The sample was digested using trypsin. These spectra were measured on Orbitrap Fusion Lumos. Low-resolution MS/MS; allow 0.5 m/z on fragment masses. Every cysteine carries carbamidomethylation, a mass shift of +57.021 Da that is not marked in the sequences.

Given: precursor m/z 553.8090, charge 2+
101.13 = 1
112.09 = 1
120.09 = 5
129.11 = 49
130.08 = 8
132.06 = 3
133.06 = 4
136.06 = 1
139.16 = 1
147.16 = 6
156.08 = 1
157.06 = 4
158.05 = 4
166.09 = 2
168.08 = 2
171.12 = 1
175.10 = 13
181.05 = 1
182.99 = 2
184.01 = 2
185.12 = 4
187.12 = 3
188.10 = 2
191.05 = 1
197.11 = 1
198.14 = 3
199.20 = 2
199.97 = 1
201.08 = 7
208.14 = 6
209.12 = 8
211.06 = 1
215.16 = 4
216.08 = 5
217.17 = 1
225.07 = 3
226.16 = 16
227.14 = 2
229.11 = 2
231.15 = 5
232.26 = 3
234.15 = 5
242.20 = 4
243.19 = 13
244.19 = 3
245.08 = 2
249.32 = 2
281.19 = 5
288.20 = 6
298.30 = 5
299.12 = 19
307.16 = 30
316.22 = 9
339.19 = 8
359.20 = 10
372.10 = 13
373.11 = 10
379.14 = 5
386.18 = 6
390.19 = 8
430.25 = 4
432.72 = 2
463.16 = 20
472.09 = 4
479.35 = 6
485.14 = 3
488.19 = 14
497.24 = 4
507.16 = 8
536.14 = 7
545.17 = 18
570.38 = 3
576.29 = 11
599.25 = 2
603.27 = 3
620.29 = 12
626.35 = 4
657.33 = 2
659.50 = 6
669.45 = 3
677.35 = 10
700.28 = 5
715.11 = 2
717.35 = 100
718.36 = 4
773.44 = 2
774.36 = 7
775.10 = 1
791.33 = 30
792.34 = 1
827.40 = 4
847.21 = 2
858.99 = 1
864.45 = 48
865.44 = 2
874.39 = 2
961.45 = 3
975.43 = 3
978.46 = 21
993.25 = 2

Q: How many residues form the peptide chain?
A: 9 residues.

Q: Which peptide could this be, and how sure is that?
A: KNFPLQFGR, almost certain

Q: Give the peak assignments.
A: 120.09 F immonium, 157.06 y1-H2O, 175.10 y1, 225.07 b2-H2O, 226.16 b2-NH3, 243.19 b2, 359.20 y6++, 372.10 b3-H2O, 379.14 y3, 390.19 b3, 432.72 y7++, 507.16 y4, 603.27 y5-NH3, 620.29 y5, 717.35 y6, 718.36 y6 isotope, 864.45 y7, 865.44 y7 isotope, 961.45 y8-NH3, 978.46 y8

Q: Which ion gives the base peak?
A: The identity of the m/z 717.35 peak is y6: the last 6 residues (PLQFGR), charge 1+.

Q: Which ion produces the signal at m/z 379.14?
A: m/z 379.14 corresponds to y3, i.e. the last 3 residues (FGR), charge 1+.

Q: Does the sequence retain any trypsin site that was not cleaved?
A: Missed cleavages: 1; C-terminal to K1.